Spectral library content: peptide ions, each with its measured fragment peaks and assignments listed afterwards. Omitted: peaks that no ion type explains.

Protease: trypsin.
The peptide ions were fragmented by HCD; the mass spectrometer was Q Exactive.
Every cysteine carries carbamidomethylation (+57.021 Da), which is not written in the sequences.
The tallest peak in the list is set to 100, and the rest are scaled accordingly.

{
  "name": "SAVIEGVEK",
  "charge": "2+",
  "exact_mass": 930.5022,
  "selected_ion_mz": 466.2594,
  "mz": [72.081, 131.082, 159.076, 86.097, 674.371, 129.102, 561.288, 258.145, 84.081, 185.165, 773.439, 147.113, 432.245, 276.155, 240.134, 130.086, 213.160, 143.118, 543.276, 300.155, 102.055, 371.229, 243.133, 286.139, 84.045, 399.223, 171.112, 415.182, 157.097],
  "intensity": [100, 78, 58, 47, 37, 36, 32, 32, 26, 22, 20, 19, 18, 14, 11, 10, 9, 8, 7, 6, 6, 5, 5, 4, 4, 4, 3, 3, 3],
  "ann": ["immonium V", "a2", "b2", "immonium L/I", "y6", "y1-H2O", "y5", "b3", "immonium K-NH3", "int(VI-CO)", "y7", "y1", "y4", "y2", "b3-H2O", "y1-NH3", "int(VI)", "int(AV-CO)", "y5-H2O", "int(IEG)", "immonium E", "b4", "int(IE)", "int(EGV)", "immonium E-H2O", "int(VIEG)", "int(AV)", "int(EGVE)", "int(GV)"]
}
Confidence: 0.99

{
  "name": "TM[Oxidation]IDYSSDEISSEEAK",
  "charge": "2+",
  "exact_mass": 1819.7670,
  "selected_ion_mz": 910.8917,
  "mz": [249.090, 1181.517, 1459.607, 1572.692, 650.299, 1344.581, 477.202, 1094.485, 362.174, 563.267, 763.383, 185.092, 1007.454, 892.425, 218.150, 376.153, 231.080, 329.182, 347.192, 413.203, 476.236, 233.132, 298.176, 136.076, 147.113, 612.271, 1442.592, 129.102, 459.192, 1554.677, 419.141, 344.164, 879.394, 1163.505, 261.127, 1441.602, 130.086, 640.266, 878.893, 576.264, 622.255, 251.102, 332.109, 217.082, 334.180],
  "intensity": [100, 39, 34, 30, 28, 23, 21, 20, 14, 12, 9, 9, 9, 9, 8, 7, 6, 6, 5, 5, 5, 5, 4, 4, 4, 4, 4, 4, 3, 3, 3, 3, 3, 2, 2, 2, 2, 2, 2, 2, 2, 2, 2, 2, 2],
  "ann": ["b2", "y11", "y13", "y14", "y6", "y12", "b4", "y10", "b3", "y5", "y7", "b2-CH4SO", "y9", "y8", "y2", "int(M[Oxidation]ID)", "b2-H2O", "y3-H2O", "y3", "b4-CH4SO", "y4", "int(M[Oxidation]I-CO)", "b3-CH4SO", "immonium Y", "y1", "a5", "y13-NH3", "y1-H2O", "b4-H2O", "y14-H2O", "int(SSDE)", "b3-H2O", "precursor-CH4SO++ 13C", "y11-H2O", "int(M[Oxidation]I)", "y13-H2O", "y1-NH3", "b5", "precursor-CH4SO++", "b5-CH4SO", "b5-H2O", "int(YS)", "int(SDE)", "int(SE)", "a3"]
}
Confidence: 0.99

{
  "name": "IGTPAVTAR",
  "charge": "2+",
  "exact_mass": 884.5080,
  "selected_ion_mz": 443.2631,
  "mz": [86.097, 307.685, 614.362, 171.113, 70.066, 517.309, 349.203, 74.061, 446.272, 377.714, 169.097, 772.430, 347.204, 72.081, 272.160, 175.119, 141.102, 159.076, 153.102, 181.097, 143.118, 358.208, 434.256, 268.165, 246.156, 199.108, 715.410, 754.421, 244.166, 330.177, 158.092, 369.213, 254.150, 351.203, 597.337, 173.092, 155.081],
  "intensity": [100, 87, 80, 49, 48, 43, 37, 36, 35, 33, 21, 19, 18, 14, 14, 14, 13, 12, 11, 11, 7, 6, 5, 4, 4, 4, 4, 4, 3, 3, 3, 2, 2, 2, 2, 2, 2],
  "ann": ["immonium L/I", "y6++", "y6", "b2", "immonium P", "y5", "y7-H2O++", "immonium T", "y4", "y8-H2O++", "int(PA)", "y8", "y3", "immonium V", "b3", "y1", "int(PA-CO)", "int(GT)", "b2-H2O", "int(TP-H2O)", "a2", "y7++", "precursor-H2O++", "int(PAV)", "y2", "int(TP)", "y7", "y8-H2O", "a3", "y3-NH3", "y1-NH3", "b4", "b3-H2O", "b4-H2O", "y6-NH3", "int(TA)", "int(TA-H2O)"]
}
Confidence: 0.99

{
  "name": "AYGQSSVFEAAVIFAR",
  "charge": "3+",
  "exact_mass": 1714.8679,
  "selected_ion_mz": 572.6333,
  "mz": [506.309, 120.081, 605.377, 393.224, 136.076, 676.413, 207.113, 747.451, 175.119, 277.118, 876.493, 235.107, 1023.562, 233.165, 143.118, 185.165, 246.156, 376.198, 675.309, 693.320, 229.130, 249.123, 186.087, 213.160, 348.155, 171.113, 158.092, 261.160, 969.426, 349.150, 242.150, 822.372, 420.187, 273.120, 1040.470, 201.087, 489.282, 284.197, 219.113, 576.239, 858.482, 253.657],
  "intensity": [100, 99, 72, 64, 60, 50, 49, 48, 36, 26, 22, 19, 16, 16, 15, 15, 14, 13, 13, 12, 11, 11, 10, 9, 8, 8, 7, 7, 7, 7, 6, 6, 5, 5, 5, 5, 4, 4, 4, 4, 4, 4],
  "ann": ["y4", "immonium F", "y5", "y3", "immonium Y", "y6", "a2", "y7", "y1", "int(FE)", "y8", "b2", "y9", "int(IF-CO)", "int(AV-CO)", "int(VI-CO)", "y2", "y3-NH3", "b7-H2O", "b7", "y2-NH3", "int(FE-CO)", "int(GQ)", "int(VI)", "int(FEA)", "int(AV)", "y1-NH3", "int(IF)", "b9", "int(YGQ)", "int(AAV)", "b8-H2O", "b4", "int(GQS)", "b10", "int(EA)", "y4-NH3", "int(AVI)", "int(FA)", "b6-H2O", "y8-H2O", "y4++"]
}
Confidence: 0.99

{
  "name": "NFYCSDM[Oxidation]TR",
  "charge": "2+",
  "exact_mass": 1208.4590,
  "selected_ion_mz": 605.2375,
  "mz": [234.123, 120.081, 136.076, 884.356, 785.290, 721.292, 948.354, 262.118, 88.040, 625.261, 425.181, 561.263, 175.119, 359.203, 133.043, 423.201, 87.056, 245.092, 324.101, 538.228, 276.167, 474.231, 407.171, 393.149, 474.682],
  "intensity": [100, 57, 52, 42, 29, 28, 25, 24, 23, 18, 12, 12, 11, 7, 6, 5, 5, 4, 4, 4, 3, 3, 3, 3, 3],
  "ann": ["a2", "immonium F", "immonium Y", "y7-CH4SO", "y6", "y6-CH4SO", "y7", "b2", "immonium D", "y5", "b3", "y5-CH4SO", "y1", "y3-CH4SO", "immonium C(cam)", "y3", "a1", "b2-NH3", "int(YC)", "y4", "y2", "y4-CH4SO", "b3-H2O", "y6++", "y7++"]
}
Confidence: 0.99